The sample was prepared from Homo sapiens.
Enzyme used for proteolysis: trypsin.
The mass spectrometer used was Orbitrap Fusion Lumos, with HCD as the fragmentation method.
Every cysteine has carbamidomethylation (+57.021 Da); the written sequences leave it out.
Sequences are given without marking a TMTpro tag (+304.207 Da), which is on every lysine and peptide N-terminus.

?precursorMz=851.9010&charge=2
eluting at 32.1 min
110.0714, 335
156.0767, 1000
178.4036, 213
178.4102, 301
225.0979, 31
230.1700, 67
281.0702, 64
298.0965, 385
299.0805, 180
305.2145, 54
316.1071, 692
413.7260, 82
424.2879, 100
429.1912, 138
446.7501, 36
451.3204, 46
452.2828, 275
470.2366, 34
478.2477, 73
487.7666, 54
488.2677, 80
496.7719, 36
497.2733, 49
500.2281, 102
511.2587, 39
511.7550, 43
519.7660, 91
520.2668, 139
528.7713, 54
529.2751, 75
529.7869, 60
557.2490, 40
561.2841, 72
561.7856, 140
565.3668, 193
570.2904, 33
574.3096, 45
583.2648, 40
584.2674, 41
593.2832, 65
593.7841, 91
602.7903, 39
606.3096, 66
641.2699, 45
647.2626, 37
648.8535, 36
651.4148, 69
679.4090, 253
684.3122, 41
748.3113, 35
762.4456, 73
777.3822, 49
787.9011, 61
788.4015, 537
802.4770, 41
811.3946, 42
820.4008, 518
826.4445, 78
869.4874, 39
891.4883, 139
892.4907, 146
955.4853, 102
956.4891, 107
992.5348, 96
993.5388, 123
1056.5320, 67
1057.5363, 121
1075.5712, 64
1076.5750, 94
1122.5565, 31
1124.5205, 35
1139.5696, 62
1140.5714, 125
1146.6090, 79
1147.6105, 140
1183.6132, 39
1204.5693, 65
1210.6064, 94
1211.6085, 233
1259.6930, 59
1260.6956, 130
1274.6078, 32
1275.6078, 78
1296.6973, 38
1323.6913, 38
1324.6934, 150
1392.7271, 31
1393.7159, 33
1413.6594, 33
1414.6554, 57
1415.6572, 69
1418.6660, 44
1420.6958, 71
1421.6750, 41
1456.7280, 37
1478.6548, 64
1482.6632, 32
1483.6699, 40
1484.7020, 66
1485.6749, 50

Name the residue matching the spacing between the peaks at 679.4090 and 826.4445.
gap=147.0355; residue=methionine (M) with oxidation; residue mass=147.0354

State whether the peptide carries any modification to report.
Yes - oxidation on M4 and oxidation on M7.

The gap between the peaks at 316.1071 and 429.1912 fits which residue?
The observed gap, 113.0841, agrees with the residue mass of leucine or isoleucine (L/I), 113.0841.

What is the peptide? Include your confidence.
FLNM(+15.99)ETM(+15.99)ALCH
Conf.: 0.99
Not ruled out: none in contention

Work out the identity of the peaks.
  156.0767 y1
  316.1071 y2
  298.0965 y2-H2O
  110.0714 Imm-H
  452.2828 b1
  679.4090 b3
  565.3668 b2
  892.4907 b5-CH4SO 13C
  891.4883 b5-CH4SO
  429.1912 y3
  956.4891 b5 13C
  955.4853 b5
  500.2281 y4
  424.2879 a1
  992.5348 b6-CH4SO
  1210.6064 b8-CH4SO
  826.4445 b4
  762.4456 b4-CH4SO
  651.4148 a3
  1056.5320 b6
  1139.5696 b7-CH4SO
  305.2145 tag ion
  684.3122 y6-CH4SO
  583.2648 y5-CH4SO
  1323.6913 b9-CH4SO
  647.2626 y5
  748.3113 y6
  1274.6078 b8

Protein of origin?
Calcineurin B homologous protein 3 (TESC, Q96BS2), residues 204 to 214.